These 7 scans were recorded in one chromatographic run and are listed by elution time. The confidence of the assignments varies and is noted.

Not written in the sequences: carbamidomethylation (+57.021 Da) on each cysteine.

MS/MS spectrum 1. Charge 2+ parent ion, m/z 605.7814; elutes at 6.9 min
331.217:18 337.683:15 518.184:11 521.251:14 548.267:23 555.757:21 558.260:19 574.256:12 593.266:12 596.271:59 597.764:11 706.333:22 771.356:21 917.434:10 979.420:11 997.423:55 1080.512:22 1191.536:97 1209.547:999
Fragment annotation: 331.22 (y2), 337.68 (y5 2+), 518.18 (b4-H2O), 558.26 (y4-NH3), 596.27 (parent-H2O 2+), 917.43 (y7), 1080.51 (y8), 1209.55 (parent)
Peptide: EYQDVEDRR picked at isotope +1 - strong

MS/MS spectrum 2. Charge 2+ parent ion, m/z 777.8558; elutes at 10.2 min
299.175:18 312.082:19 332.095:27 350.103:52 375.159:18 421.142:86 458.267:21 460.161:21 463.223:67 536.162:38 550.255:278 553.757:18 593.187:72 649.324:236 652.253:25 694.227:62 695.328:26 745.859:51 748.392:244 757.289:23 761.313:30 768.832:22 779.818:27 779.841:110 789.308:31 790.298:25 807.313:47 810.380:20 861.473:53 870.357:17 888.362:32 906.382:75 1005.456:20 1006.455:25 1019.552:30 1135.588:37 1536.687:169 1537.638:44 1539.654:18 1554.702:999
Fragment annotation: 332.10 (b3-H2O), 350.10 (b3), 421.14 (b4), 463.22 (y4), 536.16 (b5), 550.26 (y5), 593.19 (b6), 649.32 (y6), 694.23 (b7), 695.33 (y14-H2O 2+), 745.86 (parent-CH4SO 2+), 748.39 (y7), 789.31 (b8-H2O), 790.30 (b8-NH3), 807.31 (b8), 861.47 (y8), 888.36 (b9-H2O), 906.38 (b9), 1005.46 (b10), 1019.55 (y10), 1554.70 (parent)
Peptide: M[Oxidation]SDAN[Deamidated]GTIVVSSNSR - very strong

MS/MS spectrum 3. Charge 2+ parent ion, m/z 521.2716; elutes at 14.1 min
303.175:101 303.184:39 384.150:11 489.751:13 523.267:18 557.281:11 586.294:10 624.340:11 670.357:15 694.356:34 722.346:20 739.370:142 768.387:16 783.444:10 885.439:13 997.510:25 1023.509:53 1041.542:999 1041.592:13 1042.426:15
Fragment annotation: 303.18 (y2), 586.29 (y5), 624.34 (b6), 722.35 (b7-NH3), 739.37 (b7), 885.44 (y8), 1041.54 (parent)
Peptide: RPTTPADQR - very strong

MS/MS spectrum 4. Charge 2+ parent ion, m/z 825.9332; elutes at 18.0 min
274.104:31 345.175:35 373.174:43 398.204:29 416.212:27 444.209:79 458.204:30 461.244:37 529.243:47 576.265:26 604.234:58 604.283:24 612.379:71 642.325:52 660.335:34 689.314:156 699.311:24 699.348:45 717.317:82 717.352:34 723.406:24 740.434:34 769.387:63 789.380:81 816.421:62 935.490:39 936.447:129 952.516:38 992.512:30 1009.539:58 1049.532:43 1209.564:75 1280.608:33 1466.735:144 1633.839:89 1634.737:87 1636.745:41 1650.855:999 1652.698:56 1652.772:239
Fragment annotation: 398.20 (b5), 529.24 (b6), 612.38 (y5), 642.33 (b7), 699.35 (b8), 723.41 (y6-NH3), 740.43 (y6), 769.39 (y15 2+), 935.49 (y8-NH3), 952.52 (y8), 992.51 (y9-NH3), 1009.54 (y9), 1466.74 (y14), 1650.86 (parent)
Peptide: IAS[Dehydrated]GSMLGPDQPINLR - very weak; or IASGS[Dehydrated]MLGPDQPINLR - very weak
Too few site-determining ions to place the modification firmly.

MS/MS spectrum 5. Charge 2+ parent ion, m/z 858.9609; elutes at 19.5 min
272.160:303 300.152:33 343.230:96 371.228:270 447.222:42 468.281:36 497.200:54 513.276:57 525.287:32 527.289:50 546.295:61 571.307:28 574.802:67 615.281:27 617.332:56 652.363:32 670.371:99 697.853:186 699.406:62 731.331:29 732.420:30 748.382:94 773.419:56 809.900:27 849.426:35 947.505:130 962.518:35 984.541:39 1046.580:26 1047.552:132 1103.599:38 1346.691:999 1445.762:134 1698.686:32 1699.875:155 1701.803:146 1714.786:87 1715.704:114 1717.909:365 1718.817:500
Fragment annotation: 272.16 (b3), 371.23 (b4), 468.28 (b5), 574.80 (y10 2+), 652.36 (b7-H2O), 670.37 (b7), 1047.55 (y9), 1346.69 (y12), 1445.76 (y13)
Peptide: SALVPTTPTAFQNELK - strong

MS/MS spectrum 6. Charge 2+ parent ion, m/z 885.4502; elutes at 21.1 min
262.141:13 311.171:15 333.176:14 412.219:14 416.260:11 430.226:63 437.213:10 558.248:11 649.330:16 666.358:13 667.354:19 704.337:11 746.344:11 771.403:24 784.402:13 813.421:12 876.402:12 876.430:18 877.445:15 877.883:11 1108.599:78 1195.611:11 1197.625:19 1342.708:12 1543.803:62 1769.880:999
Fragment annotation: 262.14 (y2), 311.17 (b4), 333.18 (y3), 412.22 (y4-H2O), 430.23 (y4), 649.33 (b8-NH3), 666.36 (b8), 771.40 (y7), 813.42 (b9), 876.43 (parent-H2O 2+), 1769.88 (parent)
Peptide: PGVGIGNAFADPMLPADK - strong

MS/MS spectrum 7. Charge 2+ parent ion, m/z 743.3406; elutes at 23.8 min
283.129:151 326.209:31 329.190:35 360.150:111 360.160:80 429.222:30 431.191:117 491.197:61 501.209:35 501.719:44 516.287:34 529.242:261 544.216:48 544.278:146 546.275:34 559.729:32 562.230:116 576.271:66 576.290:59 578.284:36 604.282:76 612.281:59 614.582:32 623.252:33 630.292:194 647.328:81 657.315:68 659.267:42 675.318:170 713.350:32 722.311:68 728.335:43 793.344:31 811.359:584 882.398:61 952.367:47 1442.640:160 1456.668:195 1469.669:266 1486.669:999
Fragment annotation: 283.13 (y2), 360.16 (b3), 431.19 (internal DMLA), 491.20 (b4), 529.24 (internal PGGSMV), 576.29 (a5), 604.28 (b5), 657.32 (b6-H2O), 675.32 (b6), 793.34 (y8-H2O), 811.36 (y8), 882.40 (y9)
Peptide: LMDMLAPGGSMVTY - strong

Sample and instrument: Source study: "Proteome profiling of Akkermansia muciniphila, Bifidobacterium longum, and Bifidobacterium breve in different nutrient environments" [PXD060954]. The origin of the sample is Akkermansia muciniphila ATCC BAA-835. Experimental condition: strain: ATCC BAA-835; treatment: monoculture; medium: BHI base medium; material: cell pellet; time: 24 h. Proteins were proteolysed with trypsin. MS instrument: timsTOF Pro.